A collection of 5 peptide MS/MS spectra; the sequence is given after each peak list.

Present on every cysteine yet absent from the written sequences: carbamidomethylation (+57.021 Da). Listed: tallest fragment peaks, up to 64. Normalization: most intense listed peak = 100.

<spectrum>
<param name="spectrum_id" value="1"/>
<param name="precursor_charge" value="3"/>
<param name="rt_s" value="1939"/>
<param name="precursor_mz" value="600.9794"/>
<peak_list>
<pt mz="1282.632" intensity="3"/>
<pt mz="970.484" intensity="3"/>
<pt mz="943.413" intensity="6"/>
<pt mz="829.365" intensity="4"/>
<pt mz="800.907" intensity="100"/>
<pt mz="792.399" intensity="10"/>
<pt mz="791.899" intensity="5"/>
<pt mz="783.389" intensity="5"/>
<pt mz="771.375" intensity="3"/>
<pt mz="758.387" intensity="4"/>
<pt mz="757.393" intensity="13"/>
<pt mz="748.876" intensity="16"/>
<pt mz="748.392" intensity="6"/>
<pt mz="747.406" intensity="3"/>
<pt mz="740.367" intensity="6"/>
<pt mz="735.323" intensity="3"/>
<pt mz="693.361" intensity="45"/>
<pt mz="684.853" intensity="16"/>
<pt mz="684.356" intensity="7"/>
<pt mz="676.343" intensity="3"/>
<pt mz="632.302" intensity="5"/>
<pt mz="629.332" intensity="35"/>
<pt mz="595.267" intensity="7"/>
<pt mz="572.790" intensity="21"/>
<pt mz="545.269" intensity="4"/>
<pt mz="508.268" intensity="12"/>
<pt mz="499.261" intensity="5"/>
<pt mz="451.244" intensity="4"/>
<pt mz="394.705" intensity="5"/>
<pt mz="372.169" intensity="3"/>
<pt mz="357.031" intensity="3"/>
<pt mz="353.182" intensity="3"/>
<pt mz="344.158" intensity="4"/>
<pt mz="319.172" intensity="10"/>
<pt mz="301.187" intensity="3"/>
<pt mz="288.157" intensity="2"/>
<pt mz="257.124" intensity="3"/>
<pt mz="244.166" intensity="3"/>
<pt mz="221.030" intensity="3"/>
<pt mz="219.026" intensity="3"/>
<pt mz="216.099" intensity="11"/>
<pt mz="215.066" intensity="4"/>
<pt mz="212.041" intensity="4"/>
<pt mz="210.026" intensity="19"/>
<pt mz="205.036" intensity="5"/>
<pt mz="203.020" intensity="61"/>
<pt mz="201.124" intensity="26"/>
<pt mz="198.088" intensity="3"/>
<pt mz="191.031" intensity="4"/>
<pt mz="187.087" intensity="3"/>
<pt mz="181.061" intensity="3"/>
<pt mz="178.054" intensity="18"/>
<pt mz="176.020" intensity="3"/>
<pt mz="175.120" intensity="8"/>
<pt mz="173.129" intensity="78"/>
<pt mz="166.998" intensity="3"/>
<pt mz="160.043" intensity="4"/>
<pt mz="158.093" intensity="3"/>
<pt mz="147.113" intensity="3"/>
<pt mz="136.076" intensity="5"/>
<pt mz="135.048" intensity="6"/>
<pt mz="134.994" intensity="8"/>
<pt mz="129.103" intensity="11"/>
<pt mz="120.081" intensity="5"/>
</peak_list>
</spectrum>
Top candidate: SLSQQIENIRSPEGSR (firm, 99%)
Mods: none; Cleavages seen: 12 of 15; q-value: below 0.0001; Protein: Collagen alpha-1(I) chain (COL1A1, P02452); Measured neutral mass: 1799.916 Da
Peak identities: 175.120: y1, 319.172: y3, 545.269: y5, 632.302: y6, 394.705: y7++, 451.244: y8++, 508.268: y9++, 572.790: y10++, 629.332: y11++, 693.361: y12++, 757.393: y13++, 800.907: y14++, 201.124: b2, 288.157: b3, 158.093: y1-NH3, 216.099: y4-NH3++, 771.375: y7-NH3, 499.261: y9-H2O++, 684.356: y12-H2O++, 684.853: y12-NH3++, 748.392: y13-H2O++, 748.876: y13-NH3++, 791.899: y14-H2O++, 792.399: y14-NH3++, 173.129: a2, 257.124: QQ internal, 344.158: SQQ internal

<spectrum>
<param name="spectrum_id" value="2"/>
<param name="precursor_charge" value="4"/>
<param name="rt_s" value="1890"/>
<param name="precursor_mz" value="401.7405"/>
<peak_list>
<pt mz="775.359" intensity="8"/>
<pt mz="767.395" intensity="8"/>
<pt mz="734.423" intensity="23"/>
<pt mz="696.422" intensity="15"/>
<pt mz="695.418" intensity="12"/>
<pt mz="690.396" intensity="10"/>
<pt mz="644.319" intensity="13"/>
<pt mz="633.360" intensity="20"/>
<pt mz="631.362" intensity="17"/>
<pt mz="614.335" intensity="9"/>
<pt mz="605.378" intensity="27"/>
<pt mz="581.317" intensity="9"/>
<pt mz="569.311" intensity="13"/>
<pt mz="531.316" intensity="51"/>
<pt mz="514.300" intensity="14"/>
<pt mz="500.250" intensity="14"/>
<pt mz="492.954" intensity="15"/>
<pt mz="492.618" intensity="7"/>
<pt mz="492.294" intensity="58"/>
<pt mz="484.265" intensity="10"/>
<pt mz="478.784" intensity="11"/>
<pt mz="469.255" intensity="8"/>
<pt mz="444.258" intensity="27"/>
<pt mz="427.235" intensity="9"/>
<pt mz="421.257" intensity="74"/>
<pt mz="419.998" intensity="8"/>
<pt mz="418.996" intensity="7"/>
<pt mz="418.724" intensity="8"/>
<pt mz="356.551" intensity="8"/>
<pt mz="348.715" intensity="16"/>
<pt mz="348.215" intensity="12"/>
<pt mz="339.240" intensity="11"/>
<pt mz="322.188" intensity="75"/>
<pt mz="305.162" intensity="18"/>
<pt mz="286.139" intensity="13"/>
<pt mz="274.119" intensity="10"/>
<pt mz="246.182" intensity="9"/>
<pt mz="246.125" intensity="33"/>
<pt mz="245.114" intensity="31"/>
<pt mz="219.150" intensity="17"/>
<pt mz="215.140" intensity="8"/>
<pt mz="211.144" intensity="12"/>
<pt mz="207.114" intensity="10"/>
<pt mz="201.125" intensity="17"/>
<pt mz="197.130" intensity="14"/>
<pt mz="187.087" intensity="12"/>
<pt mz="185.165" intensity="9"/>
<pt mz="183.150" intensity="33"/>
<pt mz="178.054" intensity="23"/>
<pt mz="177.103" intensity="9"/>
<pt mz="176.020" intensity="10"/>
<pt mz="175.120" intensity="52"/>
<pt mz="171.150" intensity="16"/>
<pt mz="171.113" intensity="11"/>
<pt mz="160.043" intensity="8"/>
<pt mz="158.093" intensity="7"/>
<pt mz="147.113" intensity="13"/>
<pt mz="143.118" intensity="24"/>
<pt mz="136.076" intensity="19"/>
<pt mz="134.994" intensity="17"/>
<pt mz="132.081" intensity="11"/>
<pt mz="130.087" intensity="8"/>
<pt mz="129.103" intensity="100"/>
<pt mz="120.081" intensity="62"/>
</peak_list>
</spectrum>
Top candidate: KPLKSGMKELAVFR (firm, 99%)
Mods: none; Cleavages seen: 9 of 13; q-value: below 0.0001; Protein: Insulin-like growth factor-binding protein 2 (IGFBP2, P18065); Measured neutral mass: 1602.933 Da
Peak identities: 175.120: y1, 322.188: y2, 421.257: y3, 492.294: y4, 605.378: y5, 734.423: y6, 569.311: y10++, 633.360: y11++, 492.618: y13+++, 339.240: b3, 158.093: y1-NH3, 305.162: y2-NH3, 614.335: PLKSGM internal, 120.081: Imm-F

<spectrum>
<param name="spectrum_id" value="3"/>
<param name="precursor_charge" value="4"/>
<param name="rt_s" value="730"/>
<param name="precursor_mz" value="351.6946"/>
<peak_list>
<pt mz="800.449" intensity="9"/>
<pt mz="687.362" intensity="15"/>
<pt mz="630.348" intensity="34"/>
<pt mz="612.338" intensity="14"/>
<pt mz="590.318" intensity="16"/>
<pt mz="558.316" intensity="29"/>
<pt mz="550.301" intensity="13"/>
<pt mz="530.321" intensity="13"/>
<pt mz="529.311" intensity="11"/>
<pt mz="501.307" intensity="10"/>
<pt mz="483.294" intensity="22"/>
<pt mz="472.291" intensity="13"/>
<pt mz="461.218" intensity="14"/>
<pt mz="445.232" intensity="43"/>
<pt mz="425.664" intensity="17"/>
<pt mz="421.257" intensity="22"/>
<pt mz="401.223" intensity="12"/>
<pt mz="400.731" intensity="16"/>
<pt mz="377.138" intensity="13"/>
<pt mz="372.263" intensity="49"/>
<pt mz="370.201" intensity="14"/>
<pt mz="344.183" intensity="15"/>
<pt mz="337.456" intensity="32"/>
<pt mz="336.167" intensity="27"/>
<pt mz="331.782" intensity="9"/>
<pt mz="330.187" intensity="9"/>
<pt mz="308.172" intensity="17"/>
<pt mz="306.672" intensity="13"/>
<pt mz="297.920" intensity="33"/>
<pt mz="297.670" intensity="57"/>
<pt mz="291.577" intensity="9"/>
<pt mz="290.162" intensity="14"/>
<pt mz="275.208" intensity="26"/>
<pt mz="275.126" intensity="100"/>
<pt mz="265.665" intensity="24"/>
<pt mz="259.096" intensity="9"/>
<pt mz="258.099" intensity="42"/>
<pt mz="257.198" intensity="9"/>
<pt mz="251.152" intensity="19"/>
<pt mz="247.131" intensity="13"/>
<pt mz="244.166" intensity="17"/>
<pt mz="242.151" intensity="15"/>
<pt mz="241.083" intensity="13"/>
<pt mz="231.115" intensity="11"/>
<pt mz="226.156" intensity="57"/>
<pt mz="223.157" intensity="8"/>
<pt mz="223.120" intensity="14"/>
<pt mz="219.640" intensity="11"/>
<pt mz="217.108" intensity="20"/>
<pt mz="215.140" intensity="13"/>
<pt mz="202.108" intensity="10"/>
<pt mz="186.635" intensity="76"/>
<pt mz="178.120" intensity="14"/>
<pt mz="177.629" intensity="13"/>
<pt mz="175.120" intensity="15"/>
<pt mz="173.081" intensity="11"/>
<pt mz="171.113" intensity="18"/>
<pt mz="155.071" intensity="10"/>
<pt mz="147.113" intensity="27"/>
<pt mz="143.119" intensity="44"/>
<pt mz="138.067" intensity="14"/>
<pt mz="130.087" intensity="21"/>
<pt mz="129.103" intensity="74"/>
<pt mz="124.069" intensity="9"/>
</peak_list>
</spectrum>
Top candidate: KKEPLIFDEER (good, 85%); else none of these (speculative, 15%)
Mods: none; Cleavages seen: 4 of 10; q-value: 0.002; Protein: Cadherin-7 (CDH7, Q9ULB5); Measured neutral mass: 1402.749 Da
Peak identities: 175.120: y1, 217.108: y3++, 257.198: b2, 129.103: b2++, 483.294: b4, 242.151: b4++

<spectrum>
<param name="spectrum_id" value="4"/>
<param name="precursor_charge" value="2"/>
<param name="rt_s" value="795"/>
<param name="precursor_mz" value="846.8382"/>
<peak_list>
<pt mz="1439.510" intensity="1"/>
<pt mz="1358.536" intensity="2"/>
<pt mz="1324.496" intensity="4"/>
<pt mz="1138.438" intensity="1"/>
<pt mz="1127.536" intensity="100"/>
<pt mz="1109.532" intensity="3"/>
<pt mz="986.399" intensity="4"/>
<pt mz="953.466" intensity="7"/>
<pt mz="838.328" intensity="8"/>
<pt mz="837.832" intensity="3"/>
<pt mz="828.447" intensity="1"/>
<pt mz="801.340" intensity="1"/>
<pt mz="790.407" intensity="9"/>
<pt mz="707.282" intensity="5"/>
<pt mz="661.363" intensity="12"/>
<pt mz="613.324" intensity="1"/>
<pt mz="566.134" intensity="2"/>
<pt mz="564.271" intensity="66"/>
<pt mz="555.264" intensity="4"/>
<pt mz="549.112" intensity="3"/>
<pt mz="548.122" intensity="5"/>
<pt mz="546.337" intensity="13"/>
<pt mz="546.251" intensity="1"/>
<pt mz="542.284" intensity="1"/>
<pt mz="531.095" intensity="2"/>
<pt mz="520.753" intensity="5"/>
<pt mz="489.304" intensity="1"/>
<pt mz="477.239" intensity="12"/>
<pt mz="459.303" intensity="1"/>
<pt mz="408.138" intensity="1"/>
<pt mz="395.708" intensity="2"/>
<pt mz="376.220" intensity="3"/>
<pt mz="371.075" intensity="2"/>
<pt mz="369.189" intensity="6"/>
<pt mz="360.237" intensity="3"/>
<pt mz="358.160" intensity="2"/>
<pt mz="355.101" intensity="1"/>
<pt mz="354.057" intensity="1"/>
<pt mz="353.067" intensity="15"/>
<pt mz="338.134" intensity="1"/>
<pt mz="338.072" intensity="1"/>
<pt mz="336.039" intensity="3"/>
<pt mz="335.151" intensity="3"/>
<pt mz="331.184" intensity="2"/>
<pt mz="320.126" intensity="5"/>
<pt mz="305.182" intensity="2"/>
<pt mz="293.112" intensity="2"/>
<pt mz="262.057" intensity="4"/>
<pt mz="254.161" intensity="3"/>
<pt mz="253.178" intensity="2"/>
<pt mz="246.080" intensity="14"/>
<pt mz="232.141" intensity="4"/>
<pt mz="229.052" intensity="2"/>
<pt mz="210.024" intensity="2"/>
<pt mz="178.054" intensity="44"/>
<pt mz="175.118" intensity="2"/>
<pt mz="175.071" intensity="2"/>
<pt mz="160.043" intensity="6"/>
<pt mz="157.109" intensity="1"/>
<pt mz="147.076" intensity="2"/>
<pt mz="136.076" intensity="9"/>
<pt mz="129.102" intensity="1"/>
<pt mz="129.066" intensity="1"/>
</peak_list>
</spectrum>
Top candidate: RPDGEGCVDENECR (good, 90%)
Mods: only the fixed ones; Cleavages seen: 6 of 13; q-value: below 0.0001; Protein: Fibrillin-2 (FBN2, P35556); Measured neutral mass: 1691.662 Da
Peak identities: 175.118: y1, 335.151: y2, 707.282: y5, 1138.438: y9, 1324.496: y11, 1439.510: y12, 254.161: b2, 369.189: b3, 986.399: b9, 1358.536: b12, 157.109: y1-H2O, 837.832: parent-H2O++, 838.328: parent-NH3++

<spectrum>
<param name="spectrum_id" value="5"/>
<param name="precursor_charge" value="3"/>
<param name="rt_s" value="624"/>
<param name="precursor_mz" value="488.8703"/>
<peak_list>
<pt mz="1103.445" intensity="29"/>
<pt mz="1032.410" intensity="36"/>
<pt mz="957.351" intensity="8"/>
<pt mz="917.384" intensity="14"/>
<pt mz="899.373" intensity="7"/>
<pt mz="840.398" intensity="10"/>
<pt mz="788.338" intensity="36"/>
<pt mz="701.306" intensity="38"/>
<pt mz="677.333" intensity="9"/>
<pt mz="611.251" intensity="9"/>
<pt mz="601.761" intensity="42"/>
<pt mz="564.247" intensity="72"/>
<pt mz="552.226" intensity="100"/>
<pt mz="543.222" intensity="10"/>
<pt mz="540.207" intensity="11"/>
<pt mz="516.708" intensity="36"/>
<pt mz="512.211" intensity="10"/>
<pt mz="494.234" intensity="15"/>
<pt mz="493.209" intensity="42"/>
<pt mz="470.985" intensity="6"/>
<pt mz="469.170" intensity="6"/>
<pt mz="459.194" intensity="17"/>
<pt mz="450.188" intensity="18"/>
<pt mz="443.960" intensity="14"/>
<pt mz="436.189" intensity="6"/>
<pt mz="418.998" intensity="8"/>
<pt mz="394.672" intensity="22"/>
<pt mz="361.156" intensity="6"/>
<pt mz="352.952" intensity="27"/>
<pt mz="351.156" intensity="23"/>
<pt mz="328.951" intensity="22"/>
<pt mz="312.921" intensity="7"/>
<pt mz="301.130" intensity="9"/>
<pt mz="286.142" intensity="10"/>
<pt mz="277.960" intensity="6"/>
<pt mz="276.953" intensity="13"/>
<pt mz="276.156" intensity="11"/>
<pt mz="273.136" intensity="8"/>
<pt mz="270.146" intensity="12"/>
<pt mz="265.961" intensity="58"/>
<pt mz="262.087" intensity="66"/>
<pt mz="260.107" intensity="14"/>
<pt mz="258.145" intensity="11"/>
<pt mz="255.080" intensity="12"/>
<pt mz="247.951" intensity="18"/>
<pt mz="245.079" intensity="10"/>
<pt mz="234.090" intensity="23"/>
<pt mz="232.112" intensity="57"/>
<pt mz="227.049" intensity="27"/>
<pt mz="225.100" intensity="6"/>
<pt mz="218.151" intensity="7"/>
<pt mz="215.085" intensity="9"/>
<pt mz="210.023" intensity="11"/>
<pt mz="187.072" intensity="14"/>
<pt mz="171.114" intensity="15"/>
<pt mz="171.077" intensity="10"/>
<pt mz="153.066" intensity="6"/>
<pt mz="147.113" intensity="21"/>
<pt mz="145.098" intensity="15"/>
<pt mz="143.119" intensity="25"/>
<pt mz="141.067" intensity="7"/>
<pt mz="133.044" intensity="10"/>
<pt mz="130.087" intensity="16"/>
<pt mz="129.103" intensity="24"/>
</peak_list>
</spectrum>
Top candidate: TCVADESHAGCEK at M+1 (good, 90%)
Mods: only the fixed ones; Cleavages seen: 11 of 12; Measured neutral mass: 1463.589 Da (M+1 peak)
Peak identities: 147.113: y1, 276.156: y2, 436.189: y3, 493.209: y4, 564.247: y5, 701.306: y6, 351.156: y6++, 788.338: y7, 394.672: y7++, 917.384: y8, 459.194: y8++, 1032.410: y9, 516.708: y9++, 1103.445: y10, 552.226: y10++, 601.761: y11++, 262.087: b2, 361.156: b3, 129.103: y1-H2O, 130.087: y1-NH3, 258.145: y2-H2O, 899.373: y8-H2O, 450.188: y8-H2O++, 543.222: y10-H2O++, 234.090: a2, 143.119: VA-CO internal, 171.114: VA internal, 187.072: AD internal, 225.100: SH internal, 232.112: CV-CO internal, 245.079: DE internal, 260.107: CV internal, 286.142: VAD internal, 469.170: DESH internal, 133.044: Imm-C(cam)

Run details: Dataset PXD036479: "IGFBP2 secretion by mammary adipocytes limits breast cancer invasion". Material from Homo sapiens was analysed. The digesting enzyme was trypsin. Acquisition: HCD on Q Exactive HF.